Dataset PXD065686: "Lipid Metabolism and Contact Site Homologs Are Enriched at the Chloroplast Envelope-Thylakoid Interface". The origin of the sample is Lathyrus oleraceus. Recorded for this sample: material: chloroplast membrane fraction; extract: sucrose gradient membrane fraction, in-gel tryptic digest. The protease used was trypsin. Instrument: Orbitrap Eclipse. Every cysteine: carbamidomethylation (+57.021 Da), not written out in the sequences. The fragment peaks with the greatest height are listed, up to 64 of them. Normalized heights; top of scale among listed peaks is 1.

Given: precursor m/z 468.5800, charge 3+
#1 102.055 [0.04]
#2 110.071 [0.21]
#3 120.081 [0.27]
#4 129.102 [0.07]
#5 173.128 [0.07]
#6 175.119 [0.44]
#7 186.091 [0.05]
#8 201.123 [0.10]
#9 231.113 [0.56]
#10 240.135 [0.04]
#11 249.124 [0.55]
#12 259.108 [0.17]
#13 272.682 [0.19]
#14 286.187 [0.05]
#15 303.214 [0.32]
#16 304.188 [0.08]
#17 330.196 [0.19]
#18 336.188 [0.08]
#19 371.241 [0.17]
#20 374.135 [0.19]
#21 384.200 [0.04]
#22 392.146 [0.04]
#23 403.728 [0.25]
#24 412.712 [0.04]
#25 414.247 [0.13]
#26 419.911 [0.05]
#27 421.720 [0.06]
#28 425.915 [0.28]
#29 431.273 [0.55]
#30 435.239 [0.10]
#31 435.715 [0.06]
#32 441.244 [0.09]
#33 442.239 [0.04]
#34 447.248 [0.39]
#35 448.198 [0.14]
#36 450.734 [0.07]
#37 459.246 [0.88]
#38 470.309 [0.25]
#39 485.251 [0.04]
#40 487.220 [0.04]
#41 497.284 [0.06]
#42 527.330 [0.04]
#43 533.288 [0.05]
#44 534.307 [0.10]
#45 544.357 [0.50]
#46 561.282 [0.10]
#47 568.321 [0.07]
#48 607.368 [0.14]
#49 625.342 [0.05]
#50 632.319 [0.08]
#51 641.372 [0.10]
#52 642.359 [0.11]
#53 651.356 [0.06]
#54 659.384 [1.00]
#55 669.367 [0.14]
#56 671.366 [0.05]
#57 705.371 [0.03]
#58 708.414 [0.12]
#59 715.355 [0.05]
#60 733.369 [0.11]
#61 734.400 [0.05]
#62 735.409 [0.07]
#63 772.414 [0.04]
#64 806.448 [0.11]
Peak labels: y1 +R 175.12, y3 +LM[Oxidation] 435.24, y4 +V 534.31, y5 +H 671.37, y5²⁺ 336.19, y6 +T 772.41, b4 448.20, b5 +L 561.28, b6 +A 632.32, b7 +T 733.37, b8²⁺ +H 435.72, b9²⁺ +V 485.25, y3-CH4SO 371.24, y4-CH4SO 470.31, y5-CH4SO 607.37, y5-CH4SO²⁺ 304.19, y6-CH4SO 708.41, b4-CH4SO 384.20, b5-CH4SO 497.28, b6-CH4SO 568.32, b7-CH4SO 669.37, b7-H2O 715.36, a5 533.29, a7 705.37, parent-CH4SO³⁺ 447.25, immonium H 110.07
What it could be: {"RGSM[Oxidation]LATHVLM[Oxidation]R": "almost certain"}
Mods: oxidation on M4 and oxidation on M11
Calculated mass: 1402.7173 Da
Intensity explained: 30%
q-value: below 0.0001
Protein's organism: Pisum sativum
Neutral mass: 1402.718 Da
Another precursor seems to contribute: EFDLQKR, 2+, precursor 468.25. Ions: y2 303.21, b3 392.15, y3 431.27, y4 544.36, y5 659.38, y6 806.45